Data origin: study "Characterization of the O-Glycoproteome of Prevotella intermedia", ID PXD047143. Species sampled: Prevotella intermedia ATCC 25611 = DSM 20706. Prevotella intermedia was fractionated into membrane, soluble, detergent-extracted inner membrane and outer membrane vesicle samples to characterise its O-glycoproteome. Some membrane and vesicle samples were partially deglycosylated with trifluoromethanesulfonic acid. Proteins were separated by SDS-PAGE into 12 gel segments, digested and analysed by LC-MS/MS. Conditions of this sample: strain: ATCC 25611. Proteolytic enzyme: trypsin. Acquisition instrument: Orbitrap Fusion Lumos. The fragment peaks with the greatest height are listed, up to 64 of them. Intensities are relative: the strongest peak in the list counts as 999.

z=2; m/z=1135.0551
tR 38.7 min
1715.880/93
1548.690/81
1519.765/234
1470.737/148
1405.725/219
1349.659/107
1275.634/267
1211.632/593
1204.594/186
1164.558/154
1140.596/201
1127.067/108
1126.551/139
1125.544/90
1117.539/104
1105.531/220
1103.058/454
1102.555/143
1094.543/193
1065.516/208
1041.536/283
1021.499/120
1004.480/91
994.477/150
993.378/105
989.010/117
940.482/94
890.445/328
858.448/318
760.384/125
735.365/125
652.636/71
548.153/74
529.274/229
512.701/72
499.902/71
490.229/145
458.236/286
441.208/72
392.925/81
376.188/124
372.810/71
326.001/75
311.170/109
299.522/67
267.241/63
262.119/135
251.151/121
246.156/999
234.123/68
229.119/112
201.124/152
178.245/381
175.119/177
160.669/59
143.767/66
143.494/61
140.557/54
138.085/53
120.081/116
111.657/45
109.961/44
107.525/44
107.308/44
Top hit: DIFNPVNH[Carbamidomethyl]AVTSQM[Oxidation]IAPDAR
Confidence: strong
Runners-up: none found
PTMs: carbamidomethylation on H8 and oxidation on M14; Error: -0.0 ppm; Bond coverage: 12 of 19; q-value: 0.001; Measured neutral mass: 2268.096 Da; Order taken from the database: D1-I2, P5-N7, S12-I15, P17-D18
Interpreted peaks: 175.12 is y1; 246.16 is y2; 458.24 is y4; 529.27 is y5; 1004.48 is y9; 1105.53 is y10; 1204.59 is y11; 1275.63 is y12; 735.37 is y13(2+); 890.45 is y16(2+); 229.12 is b2; 376.19 is b3; 490.23 is b4; 994.48 is b8; 1065.52 is b9; 441.21 is y4-NH3; 940.48 is y9-CH4SO; 1041.54 is y10-CH4SO; 1140.60 is y11-CH4SO; 1211.63 is y12-CH4SO; 1405.73 is y13-CH4SO; 1519.77 is y14-CH4SO; 1715.88 is y16-CH4SO; 858.45 is y16-CH4SO(2+); 201.12 is a2; 1103.06 is p-CH4SO(2+); 1126.55 is p-NH3(2+); 234.12 is int(FN-CO); 262.12 is int(FN); 311.17 is int(NPV); 120.08 is F immonium